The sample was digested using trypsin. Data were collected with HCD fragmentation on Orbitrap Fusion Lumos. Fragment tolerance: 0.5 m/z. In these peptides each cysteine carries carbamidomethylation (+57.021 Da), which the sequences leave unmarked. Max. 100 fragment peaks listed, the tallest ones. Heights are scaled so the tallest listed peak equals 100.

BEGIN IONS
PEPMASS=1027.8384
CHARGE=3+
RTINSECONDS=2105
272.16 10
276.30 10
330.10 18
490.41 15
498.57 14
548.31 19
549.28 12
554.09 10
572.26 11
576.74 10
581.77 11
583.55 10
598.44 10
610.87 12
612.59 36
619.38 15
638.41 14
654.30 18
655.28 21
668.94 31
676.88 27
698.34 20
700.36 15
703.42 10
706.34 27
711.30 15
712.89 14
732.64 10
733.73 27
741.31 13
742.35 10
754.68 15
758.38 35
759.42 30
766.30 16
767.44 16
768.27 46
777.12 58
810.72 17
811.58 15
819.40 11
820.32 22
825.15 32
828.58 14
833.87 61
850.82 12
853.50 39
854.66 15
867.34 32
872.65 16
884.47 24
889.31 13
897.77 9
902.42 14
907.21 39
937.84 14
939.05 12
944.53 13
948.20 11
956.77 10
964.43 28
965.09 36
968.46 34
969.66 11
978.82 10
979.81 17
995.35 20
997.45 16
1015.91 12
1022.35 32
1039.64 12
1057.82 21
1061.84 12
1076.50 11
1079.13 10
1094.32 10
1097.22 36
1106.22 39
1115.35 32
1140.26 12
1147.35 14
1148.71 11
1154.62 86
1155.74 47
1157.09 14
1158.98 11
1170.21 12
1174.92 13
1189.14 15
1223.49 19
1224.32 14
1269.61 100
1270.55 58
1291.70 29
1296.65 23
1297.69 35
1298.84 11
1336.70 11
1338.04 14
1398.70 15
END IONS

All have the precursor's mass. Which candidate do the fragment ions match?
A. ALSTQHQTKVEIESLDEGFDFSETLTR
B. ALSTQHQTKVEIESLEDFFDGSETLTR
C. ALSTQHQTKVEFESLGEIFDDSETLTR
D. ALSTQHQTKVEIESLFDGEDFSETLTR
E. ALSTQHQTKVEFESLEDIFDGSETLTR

D = ALSTQHQTKVEIESLFDGEDFSETLTR.

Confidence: very high
Fragment assignments: 1269.61 y11 | 1154.62 y10 | 833.87 b15^2 | 1270.55 y11 iso1 | 777.12 b14^2 | 1155.74 y10 iso1 | 907.21 b16^2 | 853.50 y7 | 1106.22 b20-H2O^2 | 612.59 b11^2 | 968.46 y8 | 1115.35 b20^2 | 867.34 b8 | 668.94 b12^2 | 706.34 y6 | 1296.65 b23^2 | 1057.82 b19^2 | 490.41 y4 | 619.38 y5 | 854.66 y7 iso1 | 638.41 b6 | 969.66 y8 iso1 | 1336.70 b12 | 276.30 y2 | 272.16 b3